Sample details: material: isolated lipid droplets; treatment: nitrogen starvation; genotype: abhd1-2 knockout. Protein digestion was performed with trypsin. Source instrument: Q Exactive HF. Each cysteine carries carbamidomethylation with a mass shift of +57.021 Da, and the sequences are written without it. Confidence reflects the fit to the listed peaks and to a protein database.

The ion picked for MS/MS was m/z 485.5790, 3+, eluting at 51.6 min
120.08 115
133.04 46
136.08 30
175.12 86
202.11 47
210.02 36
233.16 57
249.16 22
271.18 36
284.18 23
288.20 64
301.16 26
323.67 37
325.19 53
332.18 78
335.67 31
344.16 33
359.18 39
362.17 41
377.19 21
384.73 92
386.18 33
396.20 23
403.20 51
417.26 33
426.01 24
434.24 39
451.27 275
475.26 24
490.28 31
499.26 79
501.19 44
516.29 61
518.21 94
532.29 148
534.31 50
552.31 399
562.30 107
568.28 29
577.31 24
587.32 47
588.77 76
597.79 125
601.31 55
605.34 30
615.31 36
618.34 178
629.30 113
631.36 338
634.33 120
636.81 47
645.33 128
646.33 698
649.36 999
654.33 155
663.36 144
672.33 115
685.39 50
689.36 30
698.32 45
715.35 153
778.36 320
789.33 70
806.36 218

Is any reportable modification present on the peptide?
No reportable modification.

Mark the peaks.
y1 +R 175.12, y2 +L 288.20, y3 +Y 451.27, y4 +T 552.31, y5 +P 649.36, y5++ 325.19, y9++ 597.79, y10++ +L 654.33, b3 +FLR 417.26, b4 +D 532.29, b5 +N 646.33, b5++ 323.67, b6 +C 806.36, y2-NH3 271.18, y3-NH3 434.24, y4-H2O 534.31, y5-H2O 631.36, y6-H2O++ 396.20, y10-H2O++ 645.33, b5-NH3 629.30, b6-NH3 789.33, a2 233.16, a5 618.34, a6 778.36, internal-PTY-H2O 344.16, internal-PTY 362.17, internal-RDN 386.18, internal-LRDN 499.26, immonium F 120.08, immonium C(cam) 133.04, immonium Y 136.08

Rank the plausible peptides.
FLRDNCPTYLR
Probability correct: 0.99